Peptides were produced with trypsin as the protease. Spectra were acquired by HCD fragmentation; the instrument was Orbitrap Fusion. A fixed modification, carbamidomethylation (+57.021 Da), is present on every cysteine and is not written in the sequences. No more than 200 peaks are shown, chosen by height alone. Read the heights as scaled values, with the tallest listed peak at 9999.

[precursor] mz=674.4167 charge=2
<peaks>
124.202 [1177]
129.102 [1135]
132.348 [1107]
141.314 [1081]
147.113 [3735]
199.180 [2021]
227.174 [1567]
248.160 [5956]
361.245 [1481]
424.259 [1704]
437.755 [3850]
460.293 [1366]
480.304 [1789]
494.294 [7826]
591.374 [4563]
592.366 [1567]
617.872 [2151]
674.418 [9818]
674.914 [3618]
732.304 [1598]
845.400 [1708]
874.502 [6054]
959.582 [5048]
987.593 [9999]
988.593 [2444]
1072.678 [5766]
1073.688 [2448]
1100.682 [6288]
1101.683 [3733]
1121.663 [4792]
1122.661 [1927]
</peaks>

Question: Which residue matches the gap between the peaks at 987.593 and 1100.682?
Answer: Between the peaks lies a gap of 113.089, matching leucine or isoleucine (L/I), for which the residue mass is 113.084.

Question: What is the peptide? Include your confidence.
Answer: LLAHRPWLITK
Estimated confidence: secure

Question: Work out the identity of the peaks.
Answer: b8 = 987.593 | precursor^2 = 674.418 | b8^2 = 494.294 | b9 = 1100.682 | b7 = 874.502 | y2 = 248.160 | a9 = 1072.678 | y9 = 1121.663 | b5 = 591.374 | b7^2 = 437.755 | y1 = 147.113 | b9 isotope = 1101.683 | precursor^2 isotope = 674.914 | a9 isotope = 1073.688 | b8 isotope = 988.593 | y10^2 = 617.872 | a2 = 199.180 | y9 isotope = 1122.661 | b2 = 227.174 | b10-H2O^2 = 592.366 | y3 = 361.245 | y1-H2O = 129.102